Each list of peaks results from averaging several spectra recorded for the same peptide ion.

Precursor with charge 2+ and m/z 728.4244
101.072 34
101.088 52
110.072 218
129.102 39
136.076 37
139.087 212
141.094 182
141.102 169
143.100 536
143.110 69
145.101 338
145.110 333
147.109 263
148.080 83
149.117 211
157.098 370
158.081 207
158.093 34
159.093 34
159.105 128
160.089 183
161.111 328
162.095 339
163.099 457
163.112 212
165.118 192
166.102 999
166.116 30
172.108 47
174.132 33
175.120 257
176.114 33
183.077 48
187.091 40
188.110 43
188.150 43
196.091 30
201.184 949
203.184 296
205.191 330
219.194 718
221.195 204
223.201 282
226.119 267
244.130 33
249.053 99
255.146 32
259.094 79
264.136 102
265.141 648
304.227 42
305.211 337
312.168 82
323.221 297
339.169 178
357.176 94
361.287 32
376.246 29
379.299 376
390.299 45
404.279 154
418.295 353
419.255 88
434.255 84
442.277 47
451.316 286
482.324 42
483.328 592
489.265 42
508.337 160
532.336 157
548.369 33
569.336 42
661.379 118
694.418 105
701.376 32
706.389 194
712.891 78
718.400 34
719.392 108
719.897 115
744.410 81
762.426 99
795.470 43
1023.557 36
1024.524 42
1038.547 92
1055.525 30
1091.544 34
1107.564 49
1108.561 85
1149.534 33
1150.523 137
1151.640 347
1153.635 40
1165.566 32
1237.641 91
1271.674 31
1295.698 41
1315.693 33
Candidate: [iTRAQ8plex]-LNETWGK[iTRAQ8plex]
Confidence: 90%
Elemental formula: C52[13C]14H106N16[15N]2O18
Calculated mass: 1454.8343 Da
Intensity explained: 11%
Bond coverage: 6 of 6
Source protein: Cytochrome bo(3) ubiquinol oxidase subunit 1 (cyoB, P0ABI8)
Protein's organism: Escherichia coli
Fragment annotation:
| m/z | ion |
|---|---|
| 418.295 | b1+ |
| 305.211 | cleaved tag |
| 451.316 | y1+ |
| 508.337 | y2+ |
| 532.336 | b2+ |
| 661.379 | b3+ |
| 694.418 | y3+ |
| 762.426 | b4+ |
| 1038.547 | y6+ |
| 744.410 | b4-H2O+ |
| 390.299 | a1+ |
| 795.470 | y4+ |
| 159.093 | W immonium |

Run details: Sample organism: Escherichia coli. Fragmentation was carried out by HCD.